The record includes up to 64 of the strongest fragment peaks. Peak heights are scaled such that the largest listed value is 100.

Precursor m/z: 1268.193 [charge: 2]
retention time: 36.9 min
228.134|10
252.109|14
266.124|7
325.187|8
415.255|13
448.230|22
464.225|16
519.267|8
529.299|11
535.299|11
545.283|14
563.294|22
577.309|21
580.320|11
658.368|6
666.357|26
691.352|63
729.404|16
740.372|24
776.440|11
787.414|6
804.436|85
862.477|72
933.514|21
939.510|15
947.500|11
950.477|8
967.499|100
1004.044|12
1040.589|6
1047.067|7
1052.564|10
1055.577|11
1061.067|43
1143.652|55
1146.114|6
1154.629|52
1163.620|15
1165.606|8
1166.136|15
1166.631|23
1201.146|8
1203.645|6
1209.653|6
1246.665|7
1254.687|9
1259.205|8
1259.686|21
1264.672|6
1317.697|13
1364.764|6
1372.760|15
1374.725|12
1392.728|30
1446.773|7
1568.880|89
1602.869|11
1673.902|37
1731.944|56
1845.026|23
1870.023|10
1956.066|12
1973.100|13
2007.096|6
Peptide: LNPTHQIYPVTQPLAPVHNPISV 0.99
Chemical formula: C117H183N31O32
Theoretical neutral mass: 2534.3645 Da
Share of listed intensity explained: 92%
Bond coverage: 17 of 22
Protein match: Beta-casein (CSN2, P05814)
Position in protein: 204-226
Species: Homo sapiens
Neutral mass: 2534.371 Da
Residues the ladder does not order: L1-N2, P9-V10, P13-L14, P16-V17, P20-I21
Peaks accounted for: 967.499 = b8 | 1568.880 = y15 | 804.436 = b7 | 862.477 = y8 | 691.352 = b6 | 1731.944 = y16 | 1143.652 = y11 | 1154.629 = y21(2+) | 1061.067 = b19(2+) | 1673.902 = b15 | 1392.728 = b12 | 666.357 = y6 | 740.372 = PTHQIY internal | 1166.631 = b21(2+) 13C | 1845.026 = y17 | 563.294 = b5 | 448.230 = PVHN internal | 933.514 = y9 | 577.309 = PTHQI internal | 1259.686 = prec-NH3(2+) | 464.225 = PTHQ internal | 1372.760 = y13 | 939.510 = a8 | 1163.620 = b10 | 1166.136 = b21(2+) | 252.109 = HN internal | 545.283 = b5-H2O | 415.255 = y4 | 1973.100 = y18 | 1956.066 = y18-NH3 | 1004.044 = b18(2+) | 1374.725 = b12-H2O | 776.440 = a7 | 529.299 = y5 | 535.299 = a5 | 1602.869 = b14 | 1055.577 = y19(2+) | 228.134 = b2 | 1870.023 = b17 | 1254.687 = y12-NH3 | 1201.146 = b22-NH3(2+) | 325.187 = b3 | 950.477 = b8-NH3 | 1047.067 = y19-NH3(2+) | 266.124 = HQ internal | 1246.665 = b11-H2O | 2007.096 = b18 | 1209.653 = b22(2+) | 1264.672 = b11 | 787.414 = b7-NH3 | 658.368 = PVHNPI internal | 1146.114 = y21-NH3(2+)

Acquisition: Organism: Homo sapiens. Fragmentation was done with HCD.